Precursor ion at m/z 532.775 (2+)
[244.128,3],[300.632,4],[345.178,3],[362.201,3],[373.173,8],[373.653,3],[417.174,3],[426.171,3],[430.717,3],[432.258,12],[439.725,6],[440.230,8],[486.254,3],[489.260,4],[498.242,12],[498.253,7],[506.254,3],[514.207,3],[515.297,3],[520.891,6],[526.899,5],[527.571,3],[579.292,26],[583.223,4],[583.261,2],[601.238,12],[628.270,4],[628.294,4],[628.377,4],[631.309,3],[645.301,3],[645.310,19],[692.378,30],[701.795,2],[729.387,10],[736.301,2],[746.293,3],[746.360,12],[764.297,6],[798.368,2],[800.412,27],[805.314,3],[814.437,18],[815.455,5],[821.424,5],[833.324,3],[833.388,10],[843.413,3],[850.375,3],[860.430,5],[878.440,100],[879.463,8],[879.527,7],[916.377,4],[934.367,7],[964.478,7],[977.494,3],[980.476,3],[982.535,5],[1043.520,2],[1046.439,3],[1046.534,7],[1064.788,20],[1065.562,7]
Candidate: SVGEIM(+15.99)SIGR
Confidence: confident, 99%
PTMs: oxidation on M6; Molecular formula: C43H77N13O16S; Intensity explained: 41%; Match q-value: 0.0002; Observed mass: 1063.535 Da
Matched peaks:
b3: 244.128
a4: 345.178
b4: 373.173
y8-H2O(2+): 430.717
y4: 432.258
y8(2+): 439.725
b5: 486.254
y9(2+): 489.260
y5-CH4SO: 515.297
y5: 579.292
y6-CH4SO: 628.377
y6: 692.378
y7: 821.424
y8-H2O: 860.430
y8: 878.440

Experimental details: The peptides result from digestion with trypsin. Acquisition instrument: timsTOF Pro.